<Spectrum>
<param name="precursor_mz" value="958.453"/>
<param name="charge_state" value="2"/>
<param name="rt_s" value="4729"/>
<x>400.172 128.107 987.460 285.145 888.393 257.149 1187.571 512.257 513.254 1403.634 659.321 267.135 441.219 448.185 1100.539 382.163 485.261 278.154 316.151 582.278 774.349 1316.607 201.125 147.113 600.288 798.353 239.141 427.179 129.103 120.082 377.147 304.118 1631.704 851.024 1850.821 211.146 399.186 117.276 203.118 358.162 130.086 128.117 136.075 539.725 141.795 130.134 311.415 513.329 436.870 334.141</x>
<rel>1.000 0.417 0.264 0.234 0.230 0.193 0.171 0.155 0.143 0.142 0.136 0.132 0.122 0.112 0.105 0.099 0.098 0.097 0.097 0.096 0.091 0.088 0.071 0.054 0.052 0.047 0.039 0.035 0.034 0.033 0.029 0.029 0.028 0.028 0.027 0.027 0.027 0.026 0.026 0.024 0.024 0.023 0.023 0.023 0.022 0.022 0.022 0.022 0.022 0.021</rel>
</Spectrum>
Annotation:
  147.113 y1 +K
  278.154 y2 +M
  441.219 y3 +Y
  512.257 y4 +A
  659.321 y5 +F
  774.349 y6 +D
  888.393 y7 +N
  987.460 y8 +V
  1100.539 y9 +I
  1187.571 y10 +S
  1316.607 y11 +E
  1403.634 y12 +S
  285.145 b2 +[Acetyl]-LE
  400.172 b3 +D
  513.254 b4 +L
  600.288 b5 +S
  129.103 y1-H2O
  130.086 y1-NH3
  267.135 b2-H2O
  382.163 b3-H2O
  582.278 b5-H2O
  798.353 b7-H2O
  128.107 a1
  257.149 a2
  485.261 a4
  201.125 int(LS)
  316.151 int(DLS)
  334.141 int(DFA)
  358.162 int(EDL)
  377.147 int(NDF)
  448.185 int(NDFA)
  120.082 F immonium
  136.075 Y immonium
Possible sequences: {"[Acetyl]-LEDLSESIVNDFAYMK": 0.85}
Mods: acetylation on the N-terminus; Calculated mass: 1914.8921 Da; Explained intensity: 91%; Bond coverage: 14 of 15; Neutral mass: 1914.891 Da

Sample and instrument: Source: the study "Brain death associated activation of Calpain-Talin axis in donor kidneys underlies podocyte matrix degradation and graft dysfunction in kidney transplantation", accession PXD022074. The sample analysed here came from Homo sapiens. Protein cleavage by trypsin. MS instrument: Q Exactive HF.